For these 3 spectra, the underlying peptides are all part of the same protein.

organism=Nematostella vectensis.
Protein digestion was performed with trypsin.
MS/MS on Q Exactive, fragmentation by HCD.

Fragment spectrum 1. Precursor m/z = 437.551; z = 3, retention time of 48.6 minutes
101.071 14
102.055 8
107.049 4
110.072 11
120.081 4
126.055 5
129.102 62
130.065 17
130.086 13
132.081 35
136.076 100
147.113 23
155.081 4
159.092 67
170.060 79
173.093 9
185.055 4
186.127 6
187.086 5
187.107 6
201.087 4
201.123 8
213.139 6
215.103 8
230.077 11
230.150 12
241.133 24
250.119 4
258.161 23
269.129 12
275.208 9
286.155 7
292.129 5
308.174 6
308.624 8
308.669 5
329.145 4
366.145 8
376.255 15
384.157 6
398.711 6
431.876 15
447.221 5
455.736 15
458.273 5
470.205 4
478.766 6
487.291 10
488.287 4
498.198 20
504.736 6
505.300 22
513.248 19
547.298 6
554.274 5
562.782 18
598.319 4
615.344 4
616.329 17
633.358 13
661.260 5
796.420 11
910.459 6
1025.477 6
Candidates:
#1 WVDNYQETKK [99%]
Identified fragments: 147.113 y1; 275.208 y2; 376.255 y3; 505.300 y4; 633.358 y5; 796.420 y6; 398.711 y6²⁺; 910.459 y7; 455.736 y7²⁺; 513.248 y8²⁺; 562.782 y9²⁺; 286.155 b2; 129.102 y1-H2O; 130.086 y1-NH3; 487.291 y4-H2O; 615.344 y5-H2O; 616.329 y5-NH3; 308.174 y5-H2O²⁺; 308.669 y5-NH3²⁺; 447.221 y7-NH3²⁺; 504.736 y8-NH3²⁺; 554.274 y9-NH3²⁺; 498.198 b4-NH3; 661.260 b5-NH3; 258.161 a2; 431.876 parent-NH3³⁺; 187.107 int(VD-CO); 215.103 int(VD); 230.077 int(DN); 230.150 int(TK); 292.129 int(YQ); 329.145 int(VDN); 101.071 Imm-Q; 102.055 Imm-E; 136.076 Imm-Y; 159.092 Imm-W

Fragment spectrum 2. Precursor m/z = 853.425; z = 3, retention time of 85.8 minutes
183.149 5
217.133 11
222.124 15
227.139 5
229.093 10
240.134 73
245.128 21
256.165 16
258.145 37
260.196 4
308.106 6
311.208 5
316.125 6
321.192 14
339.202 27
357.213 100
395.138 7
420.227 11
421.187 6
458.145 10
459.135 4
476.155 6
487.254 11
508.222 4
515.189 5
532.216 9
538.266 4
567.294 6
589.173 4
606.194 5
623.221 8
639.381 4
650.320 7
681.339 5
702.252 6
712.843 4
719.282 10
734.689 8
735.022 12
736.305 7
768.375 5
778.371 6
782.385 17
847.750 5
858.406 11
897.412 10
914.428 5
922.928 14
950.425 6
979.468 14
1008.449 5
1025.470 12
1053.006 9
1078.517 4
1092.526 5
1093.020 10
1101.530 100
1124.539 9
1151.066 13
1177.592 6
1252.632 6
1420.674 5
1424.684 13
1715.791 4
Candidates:
#1 EKVPFIEYQGDKVQDTNFC(cam)IK [99%]
Identified fragments: 260.196 y2; 420.227 y3; 567.294 y4; 681.339 y5; 782.385 y6; 897.412 y7; 1025.470 y8; 1124.539 y9; 1252.632 y10; 1424.684 y12; 712.843 y12²⁺; 1715.791 y14; 858.406 y14²⁺; 922.928 y15²⁺; 979.468 y16²⁺; 1053.006 y17²⁺; 1101.530 y18²⁺; 734.689 y18³⁺; 1151.066 y19²⁺; 258.145 b2; 357.213 b3; 1008.449 y8-NH3; 1092.526 y18-H2O²⁺; 1093.020 y18-NH3²⁺; 240.134 b2-H2O; 339.202 b3-H2O; 847.750 parent-NH3³⁺; 217.133 int(PF-CO); 245.128 int(PF); 308.106 int(FC(cam)); 421.187 int(FC(cam)I); 487.254 int(PFIE); 650.320 int(PFIEY); 778.371 int(PFIEYQ); 735.022 y18³⁺ M+1

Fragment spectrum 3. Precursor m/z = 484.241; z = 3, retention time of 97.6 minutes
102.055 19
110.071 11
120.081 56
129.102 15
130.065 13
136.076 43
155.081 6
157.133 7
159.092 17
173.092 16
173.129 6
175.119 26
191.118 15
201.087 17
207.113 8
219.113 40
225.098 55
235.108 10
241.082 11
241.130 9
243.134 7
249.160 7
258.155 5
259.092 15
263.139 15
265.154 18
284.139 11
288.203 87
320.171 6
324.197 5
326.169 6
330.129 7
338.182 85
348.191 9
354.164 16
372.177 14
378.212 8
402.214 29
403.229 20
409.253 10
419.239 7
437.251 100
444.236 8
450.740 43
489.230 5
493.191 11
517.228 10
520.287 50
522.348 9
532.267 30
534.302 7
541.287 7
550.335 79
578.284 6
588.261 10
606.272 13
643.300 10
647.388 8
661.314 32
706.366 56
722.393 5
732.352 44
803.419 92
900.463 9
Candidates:
#1 EEIYAIAEEDLR [99%]
Identified fragments: 175.119 y1; 288.203 y2; 403.229 y3; 532.267 y4; 661.314 y5; 732.352 y6; 259.092 b2; 372.177 b3; 606.272 b5; 643.300 y5-H2O; 241.082 b2-H2O; 354.164 b3-H2O; 517.228 b4-H2O; 588.261 b5-H2O; 102.055 a1; 578.284 a5; 330.129 int(AEE); 348.191 int(IYA); 136.076 Imm-Y

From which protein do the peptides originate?
Failed axon connections homolog (NEMVEDRAFT_v1g98829, A7RZI7).

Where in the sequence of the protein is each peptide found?
EKVPFIEYQGDKVQDTNFCIK (46-66), WVDNYQETKK (108-117), EEIYAIAEEDLR (153-164).

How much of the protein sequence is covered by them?
Covered: 43 of 230 residues = 19%.